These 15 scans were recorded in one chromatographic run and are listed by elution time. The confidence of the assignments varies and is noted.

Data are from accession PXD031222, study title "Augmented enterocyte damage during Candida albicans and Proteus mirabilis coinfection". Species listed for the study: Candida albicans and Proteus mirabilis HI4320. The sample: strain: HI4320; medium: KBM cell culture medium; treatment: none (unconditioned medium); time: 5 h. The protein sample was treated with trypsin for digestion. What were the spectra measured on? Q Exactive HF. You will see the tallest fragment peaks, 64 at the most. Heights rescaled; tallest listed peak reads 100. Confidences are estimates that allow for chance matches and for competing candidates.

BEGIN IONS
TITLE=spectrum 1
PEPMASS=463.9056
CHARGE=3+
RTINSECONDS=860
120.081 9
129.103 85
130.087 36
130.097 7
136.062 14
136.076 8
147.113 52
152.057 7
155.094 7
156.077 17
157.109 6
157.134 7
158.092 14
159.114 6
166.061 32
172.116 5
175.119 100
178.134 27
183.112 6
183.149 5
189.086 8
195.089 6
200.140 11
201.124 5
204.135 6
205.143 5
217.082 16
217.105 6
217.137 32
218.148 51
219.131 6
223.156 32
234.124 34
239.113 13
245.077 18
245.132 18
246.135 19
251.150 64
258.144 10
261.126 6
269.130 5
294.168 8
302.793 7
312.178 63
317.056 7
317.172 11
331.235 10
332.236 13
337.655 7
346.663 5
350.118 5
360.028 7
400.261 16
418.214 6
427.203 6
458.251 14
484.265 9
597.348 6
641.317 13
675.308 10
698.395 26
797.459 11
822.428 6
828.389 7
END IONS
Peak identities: none
Putative IDs: unknown

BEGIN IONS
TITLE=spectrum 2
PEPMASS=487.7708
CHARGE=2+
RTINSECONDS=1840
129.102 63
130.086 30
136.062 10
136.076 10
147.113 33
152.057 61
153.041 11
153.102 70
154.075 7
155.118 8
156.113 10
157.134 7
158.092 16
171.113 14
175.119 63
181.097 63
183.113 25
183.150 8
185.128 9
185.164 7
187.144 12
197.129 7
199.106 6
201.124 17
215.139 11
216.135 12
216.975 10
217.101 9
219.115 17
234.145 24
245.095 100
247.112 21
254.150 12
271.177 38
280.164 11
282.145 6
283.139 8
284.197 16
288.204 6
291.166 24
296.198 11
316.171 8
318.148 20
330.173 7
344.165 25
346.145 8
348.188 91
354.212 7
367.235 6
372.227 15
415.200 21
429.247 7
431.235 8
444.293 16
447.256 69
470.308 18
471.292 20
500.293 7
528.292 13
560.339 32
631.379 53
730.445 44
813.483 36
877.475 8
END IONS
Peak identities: none
Putative IDs: no reliable match

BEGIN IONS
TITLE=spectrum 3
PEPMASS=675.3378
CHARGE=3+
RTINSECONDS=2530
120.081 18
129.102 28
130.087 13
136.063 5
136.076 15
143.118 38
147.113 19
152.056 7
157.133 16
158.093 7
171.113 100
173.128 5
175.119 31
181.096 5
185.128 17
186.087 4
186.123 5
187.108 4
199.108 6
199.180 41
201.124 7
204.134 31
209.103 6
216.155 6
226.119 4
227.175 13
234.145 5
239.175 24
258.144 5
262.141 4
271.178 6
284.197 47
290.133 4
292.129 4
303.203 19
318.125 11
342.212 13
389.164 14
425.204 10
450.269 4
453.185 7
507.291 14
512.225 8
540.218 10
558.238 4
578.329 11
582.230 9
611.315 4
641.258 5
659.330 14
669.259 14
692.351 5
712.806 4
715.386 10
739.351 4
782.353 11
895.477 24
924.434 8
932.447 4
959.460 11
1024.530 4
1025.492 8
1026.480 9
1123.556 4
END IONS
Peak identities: {"147.113": "y1", "204.134": "y2", "303.203": "y3", "450.269": "y4", "507.291": "y5", "578.329": "y6", "715.386": "y7", "171.113": "b2", "284.197": "b3", "129.102": "y1-H2O", "130.087": "y1-NH3", "186.123": "y2-H2O", "187.108": "y2-NH3", "895.477": "y9-CH4SO", "143.118": "a2", "157.133": "int AL-CO", "173.128": "int LS-CO", "185.128": "int AL", "199.180": "int LL-CO", "201.124": "int LS", "209.103": "int HA", "227.175": "int LL", "258.144": "int LSG", "120.081": "imm(F)"}
Putative IDs:
1. VALLSGGGSGHEPM(+15.99)HAGFVGK: almost certain, 99%
Modifications: oxidation on M14; Formula: C88H138N26O27S

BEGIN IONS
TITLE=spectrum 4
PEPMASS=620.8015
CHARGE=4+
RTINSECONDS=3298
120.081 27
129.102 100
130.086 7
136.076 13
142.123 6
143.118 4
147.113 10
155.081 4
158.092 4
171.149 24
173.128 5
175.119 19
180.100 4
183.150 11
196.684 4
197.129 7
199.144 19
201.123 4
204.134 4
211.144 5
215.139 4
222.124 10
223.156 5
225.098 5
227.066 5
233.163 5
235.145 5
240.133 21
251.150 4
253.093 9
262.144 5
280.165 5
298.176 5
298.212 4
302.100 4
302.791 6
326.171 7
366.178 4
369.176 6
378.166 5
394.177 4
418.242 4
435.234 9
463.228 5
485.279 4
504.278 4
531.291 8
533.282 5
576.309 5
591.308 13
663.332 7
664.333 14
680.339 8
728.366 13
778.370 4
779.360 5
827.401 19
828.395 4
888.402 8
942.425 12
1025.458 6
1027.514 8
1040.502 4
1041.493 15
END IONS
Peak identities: {"175.119": "y1", "504.278": "y4", "591.308": "y5", "728.366": "y6", "888.402": "y7", "1025.458": "y8", "158.092": "y1-NH3", "240.133": "b2-H2O", "120.081": "imm(F)"}
Putative IDs:
1. EKPLDHLM(+15.99)FIQSHC(+57.02)HSEISR: highly likely, 90%
Modifications: oxidation on M8 and carbamidomethylation on C14; Formula: C106H166N32O33S2
Probably co-isolated: LTTVFFDKDR/2 at m/z 621.33, with b2 215.139, y3 418.242, y5 680.339, y6 827.401, y8 1027.514

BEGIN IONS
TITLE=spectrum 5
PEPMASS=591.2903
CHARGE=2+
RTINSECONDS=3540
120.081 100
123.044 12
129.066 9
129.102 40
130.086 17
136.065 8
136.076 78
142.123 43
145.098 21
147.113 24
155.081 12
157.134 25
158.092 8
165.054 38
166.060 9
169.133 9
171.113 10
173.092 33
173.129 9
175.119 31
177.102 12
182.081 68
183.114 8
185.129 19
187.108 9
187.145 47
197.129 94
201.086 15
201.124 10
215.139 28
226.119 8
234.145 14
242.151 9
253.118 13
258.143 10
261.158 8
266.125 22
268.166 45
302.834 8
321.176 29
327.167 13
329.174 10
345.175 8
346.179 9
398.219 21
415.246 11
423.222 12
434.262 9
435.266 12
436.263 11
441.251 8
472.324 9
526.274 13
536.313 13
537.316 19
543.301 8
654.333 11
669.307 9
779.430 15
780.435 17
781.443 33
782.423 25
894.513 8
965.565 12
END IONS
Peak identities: none
Putative IDs: no reliable match

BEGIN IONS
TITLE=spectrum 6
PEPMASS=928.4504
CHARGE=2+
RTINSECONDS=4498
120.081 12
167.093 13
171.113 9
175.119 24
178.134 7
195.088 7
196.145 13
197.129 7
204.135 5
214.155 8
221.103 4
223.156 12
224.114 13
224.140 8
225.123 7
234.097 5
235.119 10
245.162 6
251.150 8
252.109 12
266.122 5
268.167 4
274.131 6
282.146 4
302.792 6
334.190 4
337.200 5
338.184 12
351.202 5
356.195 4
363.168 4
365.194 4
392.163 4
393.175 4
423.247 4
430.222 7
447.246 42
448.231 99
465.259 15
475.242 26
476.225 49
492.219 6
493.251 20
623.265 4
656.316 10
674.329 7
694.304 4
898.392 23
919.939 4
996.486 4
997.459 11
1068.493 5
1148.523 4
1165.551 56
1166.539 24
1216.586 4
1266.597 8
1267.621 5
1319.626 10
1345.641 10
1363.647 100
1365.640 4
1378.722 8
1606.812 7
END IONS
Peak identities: {"175.119": "y1", "492.219": "y4", "623.265": "y5", "694.304": "y6", "898.392": "y8", "997.459": "y9", "1068.493": "y10", "1165.551": "y11", "1266.597": "y12", "1363.647": "y13", "356.195": "b4", "493.251": "b5", "430.222": "b9^2", "1148.523": "y11-NH3", "1345.641": "y13-H2O", "224.140": "b2-H2O", "225.123": "b2-NH3", "282.146": "b3-NH3", "338.184": "b4-H2O", "475.242": "b5-H2O", "476.225": "b5-NH3", "674.329": "b7-NH3", "214.155": "a2", "465.259": "a5", "919.939": "precursor-NH3^2", "167.093": "int GH-CO", "171.113": "int LG", "195.088": "int GH", "235.119": "int HP", "252.109": "int GGH", "268.167": "int PAV", "365.194": "int LGGH", "120.081": "imm(F)"}
Putative IDs:
1. QLGGHPTPAVGFAMGMER: almost certain, 99%
Modifications: none; Formula: C80H126N24O23S2

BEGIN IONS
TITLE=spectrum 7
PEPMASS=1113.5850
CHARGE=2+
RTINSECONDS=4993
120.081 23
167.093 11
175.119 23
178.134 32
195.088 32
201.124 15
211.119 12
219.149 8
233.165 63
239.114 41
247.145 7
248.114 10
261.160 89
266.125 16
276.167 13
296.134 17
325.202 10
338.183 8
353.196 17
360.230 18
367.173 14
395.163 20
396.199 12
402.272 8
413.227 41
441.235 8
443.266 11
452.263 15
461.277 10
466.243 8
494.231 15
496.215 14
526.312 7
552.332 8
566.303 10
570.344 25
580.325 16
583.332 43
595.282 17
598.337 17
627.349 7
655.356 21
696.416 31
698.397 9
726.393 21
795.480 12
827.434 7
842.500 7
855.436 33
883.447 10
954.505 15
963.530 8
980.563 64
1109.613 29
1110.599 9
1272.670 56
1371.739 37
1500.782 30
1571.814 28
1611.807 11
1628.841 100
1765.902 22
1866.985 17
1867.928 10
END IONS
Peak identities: {"175.119": "y1", "276.167": "y2", "413.227": "y3", "526.312": "y4", "583.332": "y5", "696.416": "y6", "795.480": "y7", "980.563": "y9", "1109.613": "y10", "1272.670": "y11", "1371.739": "y12", "1500.782": "y13", "1571.814": "y14", "1628.841": "y15", "1765.902": "y16", "883.447": "y16^2", "261.160": "b2", "360.230": "b3", "461.277": "b4", "598.337": "b5", "655.356": "b6", "726.393": "b7", "855.436": "b8", "954.505": "b9", "396.199": "y3-NH3", "566.303": "y5-NH3", "963.530": "y9-NH3", "1611.807": "y15-NH3", "443.266": "b4-H2O", "580.325": "b5-H2O", "233.165": "a2", "570.344": "a5", "698.397": "a7", "167.093": "int HG-CO", "195.088": "int HG", "201.124": "int VT", "211.119": "int TH-CO", "219.149": "int FV-CO", "239.114": "int TH", "247.145": "int FV", "266.125": "int HGA", "296.134": "int THG", "338.183": "int VTH", "367.173": "int THGA", "120.081": "imm(F)"}
Putative IDs:
1. LFVTHGAEVYEGQVIGIHTR: almost certain, 99%
Modifications: none; Formula: C101H156N28O29

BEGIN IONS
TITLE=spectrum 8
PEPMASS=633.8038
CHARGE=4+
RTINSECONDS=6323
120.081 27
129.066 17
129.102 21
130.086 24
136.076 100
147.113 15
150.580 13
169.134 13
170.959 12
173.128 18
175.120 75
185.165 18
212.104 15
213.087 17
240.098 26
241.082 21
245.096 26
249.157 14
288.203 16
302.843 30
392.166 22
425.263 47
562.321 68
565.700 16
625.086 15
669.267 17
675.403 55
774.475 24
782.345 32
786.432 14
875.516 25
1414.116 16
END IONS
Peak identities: {"175.120": "y1", "288.203": "y2", "425.263": "y3", "562.321": "y4", "675.403": "y5", "774.475": "y6", "875.516": "y7", "782.345": "b6", "245.096": "int PM(+15.99)", "392.166": "int PM(+15.99)F", "669.267": "int PM(+15.99)FYN", "120.081": "imm(F)", "136.076": "imm(Y)"}
Putative IDs:
1. LPM(+15.99)FYNMTEEEQQTVIHHIR: about even, 55%
2. LPMFYNM(+15.99)TEEEQQTVIHHIR: less likely, 35%
Same sequence; the site is what is uncertain.

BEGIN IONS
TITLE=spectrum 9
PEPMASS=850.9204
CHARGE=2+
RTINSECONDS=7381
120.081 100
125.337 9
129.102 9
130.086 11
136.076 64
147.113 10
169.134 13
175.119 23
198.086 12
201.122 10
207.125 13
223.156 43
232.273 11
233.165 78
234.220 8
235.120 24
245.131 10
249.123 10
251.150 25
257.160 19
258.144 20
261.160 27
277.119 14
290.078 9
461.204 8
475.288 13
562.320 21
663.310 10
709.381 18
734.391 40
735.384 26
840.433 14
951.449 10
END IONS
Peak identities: {"147.113": "y1", "475.288": "y4", "562.320": "y5", "840.433": "y7", "261.160": "b2", "129.102": "y1-H2O", "130.086": "y1-NH3", "257.160": "y2-H2O", "258.144": "y2-NH3", "233.165": "a2", "201.122": "int SL", "249.123": "int FE-CO", "277.119": "int FE", "120.081": "imm(F)"}
Putative IDs:
1. LFEGSAQQMFSSLQK: highly likely, 90%
Modifications: none; Formula: C75H117N19O24S

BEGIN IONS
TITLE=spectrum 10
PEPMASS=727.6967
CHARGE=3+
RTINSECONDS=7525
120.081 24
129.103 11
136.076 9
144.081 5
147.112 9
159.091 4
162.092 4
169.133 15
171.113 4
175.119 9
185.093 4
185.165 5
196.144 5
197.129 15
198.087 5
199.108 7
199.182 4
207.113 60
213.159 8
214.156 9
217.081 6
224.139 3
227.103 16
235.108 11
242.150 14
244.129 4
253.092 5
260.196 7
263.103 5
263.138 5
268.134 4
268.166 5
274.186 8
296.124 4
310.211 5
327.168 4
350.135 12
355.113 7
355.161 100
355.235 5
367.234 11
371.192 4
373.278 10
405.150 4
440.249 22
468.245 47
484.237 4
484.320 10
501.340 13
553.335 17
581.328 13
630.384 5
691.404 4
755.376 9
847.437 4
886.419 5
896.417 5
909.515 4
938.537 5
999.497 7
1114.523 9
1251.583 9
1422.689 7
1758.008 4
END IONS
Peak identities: {"175.119": "y1", "274.186": "y2", "755.376": "y6", "886.419": "y7", "999.497": "y8", "1114.523": "y9", "1251.583": "y10", "235.108": "b2", "350.135": "b3", "207.113": "a2", "310.211": "int PVL", "367.234": "int PVLG", "120.081": "imm(F)"}
Putative IDs:
1. SFDTPVLGLHDLMSQHEVR: almost certain, 99%
Modifications: none; Formula: C95H149N27O30S

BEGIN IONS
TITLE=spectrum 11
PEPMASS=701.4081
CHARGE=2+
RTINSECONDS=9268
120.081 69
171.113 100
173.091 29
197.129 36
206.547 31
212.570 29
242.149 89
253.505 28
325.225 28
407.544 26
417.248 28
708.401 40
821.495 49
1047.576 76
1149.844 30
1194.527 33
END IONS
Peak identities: {"708.401": "y6", "242.149": "b2"}
Putative IDs:
1. IQVPKQYLTSPK: about even, 40%
2. anything else: about even, 60%

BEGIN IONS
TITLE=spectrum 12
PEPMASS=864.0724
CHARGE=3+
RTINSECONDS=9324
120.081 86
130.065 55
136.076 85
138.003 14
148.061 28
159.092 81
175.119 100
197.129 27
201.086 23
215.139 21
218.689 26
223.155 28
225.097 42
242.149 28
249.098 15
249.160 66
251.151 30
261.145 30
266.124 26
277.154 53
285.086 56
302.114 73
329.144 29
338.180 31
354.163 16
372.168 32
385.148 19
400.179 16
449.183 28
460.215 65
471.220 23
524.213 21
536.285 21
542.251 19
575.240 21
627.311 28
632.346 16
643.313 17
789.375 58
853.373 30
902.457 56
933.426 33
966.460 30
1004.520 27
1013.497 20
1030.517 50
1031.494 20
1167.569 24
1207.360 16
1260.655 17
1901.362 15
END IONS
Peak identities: {"175.119": "y1", "524.213": "y4", "853.373": "y7", "966.460": "y8", "302.114": "b2", "449.183": "b3", "933.426": "b7", "460.215": "y4-CH4SO", "575.240": "y5-CH4SO", "789.375": "y7-CH4SO", "902.457": "y8-CH4SO", "1030.517": "y9-CH4SO", "1167.569": "y10-CH4SO", "338.180": "int SHL", "372.168": "int FSH", "120.081": "imm(F)", "159.092": "imm(W)"}
Putative IDs:
1. WDFFSHLPESLHQLTIDM(+15.99)SDR: highly likely, 90%
Modifications: oxidation on M18; Formula: C116H168N30O36S

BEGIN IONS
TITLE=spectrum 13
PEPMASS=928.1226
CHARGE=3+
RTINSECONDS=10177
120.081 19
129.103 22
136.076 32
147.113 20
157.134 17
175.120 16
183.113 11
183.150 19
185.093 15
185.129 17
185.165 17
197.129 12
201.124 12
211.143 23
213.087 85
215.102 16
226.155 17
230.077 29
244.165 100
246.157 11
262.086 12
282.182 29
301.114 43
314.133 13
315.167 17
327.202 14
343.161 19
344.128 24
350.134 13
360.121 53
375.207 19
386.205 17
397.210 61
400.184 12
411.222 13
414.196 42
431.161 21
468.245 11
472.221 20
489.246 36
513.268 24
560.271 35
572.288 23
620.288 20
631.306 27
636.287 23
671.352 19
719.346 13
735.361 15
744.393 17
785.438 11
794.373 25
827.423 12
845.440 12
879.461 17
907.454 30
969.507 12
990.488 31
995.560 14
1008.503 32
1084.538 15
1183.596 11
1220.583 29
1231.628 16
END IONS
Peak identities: {"147.113": "y1", "244.165": "y2", "375.207": "y3", "489.246": "y4", "620.288": "y5", "1231.628": "y11", "560.271": "b5", "794.373": "b7", "907.454": "b8", "1008.503": "b9", "1220.583": "b11", "129.103": "y1-H2O", "226.155": "y2-H2O", "472.221": "y4-NH3", "990.488": "b9-H2O", "879.461": "a8", "282.182": "int PLA", "301.114": "int DAN", "314.133": "int TPD", "327.202": "int NLV", "350.134": "int ADY", "360.121": "int PDM(+15.99)", "397.210": "int PLAD", "400.184": "int VDAN", "414.196": "int DANL", "431.161": "int PDM(+15.99)A", "631.306": "int PLADYA", "136.076": "imm(Y)"}
Putative IDs:
1. YPLADYALTPDM(+15.99)AIVDANLVMNMPK: highly likely, 95%
Modifications: oxidation on M12; Formula: C124H196N28O38S3

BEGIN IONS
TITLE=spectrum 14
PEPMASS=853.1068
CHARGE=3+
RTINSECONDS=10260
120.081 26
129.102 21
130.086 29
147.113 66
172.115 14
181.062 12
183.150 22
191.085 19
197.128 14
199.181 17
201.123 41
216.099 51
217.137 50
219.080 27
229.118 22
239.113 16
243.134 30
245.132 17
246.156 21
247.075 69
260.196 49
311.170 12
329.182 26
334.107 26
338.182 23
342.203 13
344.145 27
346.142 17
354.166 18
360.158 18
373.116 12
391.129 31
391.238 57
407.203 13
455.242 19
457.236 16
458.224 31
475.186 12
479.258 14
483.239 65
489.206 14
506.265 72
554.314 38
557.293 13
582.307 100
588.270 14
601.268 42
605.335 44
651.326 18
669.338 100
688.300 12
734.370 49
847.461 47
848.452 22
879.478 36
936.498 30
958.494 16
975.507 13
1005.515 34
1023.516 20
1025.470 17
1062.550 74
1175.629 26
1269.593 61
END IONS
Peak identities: {"147.113": "y1", "260.196": "y2", "391.238": "y3", "506.265": "y4", "605.335": "y5", "734.370": "y6", "847.461": "y7", "1062.550": "y9", "1175.629": "y10", "245.132": "b2", "483.239": "b4", "582.307": "b5", "669.338": "b6", "879.478": "b8", "936.498": "b9", "1269.593": "b12", "129.102": "y1-H2O", "130.086": "y1-NH3", "958.494": "y8-NH3", "479.258": "y8-H2O^2", "651.326": "b6-H2O", "1005.515": "b10-H2O", "217.137": "a2", "455.242": "a4", "554.314": "a5", "191.085": "int SM-CO", "201.123": "int LS", "216.099": "int SQ", "219.080": "int SM", "229.118": "int DL", "239.113": "int TH", "243.134": "int LE", "247.075": "int MD", "311.170": "int LSQ-H2O", "329.182": "int LSQ", "334.107": "int SMD", "338.182": "int THV", "342.203": "int DLL", "344.145": "int EVD", "346.142": "int VDM", "360.158": "int MDL", "391.129": "int GSMD", "458.224": "int SQLE", "475.186": "int EVDM", "601.268": "int PLGSMD"}
Putative IDs:
1. MITHVSPLGSMDLLSQLEVDMLK: almost certain, 99%
Modifications: none; Formula: C111H189N27O35S3

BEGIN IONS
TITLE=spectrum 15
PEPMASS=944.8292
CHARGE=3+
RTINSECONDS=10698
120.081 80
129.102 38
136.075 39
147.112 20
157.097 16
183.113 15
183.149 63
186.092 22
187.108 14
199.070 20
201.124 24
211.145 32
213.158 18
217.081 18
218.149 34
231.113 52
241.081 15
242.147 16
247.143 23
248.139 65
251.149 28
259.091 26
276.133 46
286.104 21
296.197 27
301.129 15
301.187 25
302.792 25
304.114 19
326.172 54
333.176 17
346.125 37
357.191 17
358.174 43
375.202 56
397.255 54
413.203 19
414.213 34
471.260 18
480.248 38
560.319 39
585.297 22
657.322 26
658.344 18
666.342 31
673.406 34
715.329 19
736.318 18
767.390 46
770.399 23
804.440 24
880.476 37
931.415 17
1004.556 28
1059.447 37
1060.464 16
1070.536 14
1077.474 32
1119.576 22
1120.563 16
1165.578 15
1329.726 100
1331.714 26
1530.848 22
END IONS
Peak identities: {"147.112": "y1", "397.255": "y3", "560.319": "y4", "673.406": "y5", "804.440": "y6", "1004.556": "y8", "1119.576": "y9", "1329.726": "y11", "276.133": "b2", "375.202": "b3", "1077.474": "b9", "129.102": "y1-H2O", "357.191": "b3-H2O", "358.174": "b3-NH3", "471.260": "b4-NH3", "585.297": "b5-H2O", "715.329": "b6-NH3", "931.415": "b8-NH3", "1059.447": "b9-H2O", "1060.464": "b9-NH3", "248.139": "a2", "183.113": "int LS-H2O", "183.149": "int LP-CO", "199.070": "int ES-H2O", "201.124": "int LS", "211.145": "int LP", "213.158": "int VI", "217.081": "int ES", "241.081": "int EE-H2O", "247.143": "int FV", "251.149": "int HL", "259.091": "int EE", "301.129": "int YH", "326.172": "int PLD", "346.125": "int ESE", "413.203": "int PLDS", "414.213": "int LYH", "657.322": "int PLDSLM", "120.081": "imm(F)", "136.075": "imm(Y)"}
Putative IDs:
1. QFVIDESEELLSLPLDSLMLYHLK: highly likely, 90%
Modifications: none; Formula: C130H206N28O40S
Probably co-isolated: GVLGYTEDAVVSTDFNGEVLTSVFDAK/3 at m/z 945.13, with b2 157.097, y2 218.149, y3 333.176, y4 480.248, y6 666.342, y7 767.390, y8 880.476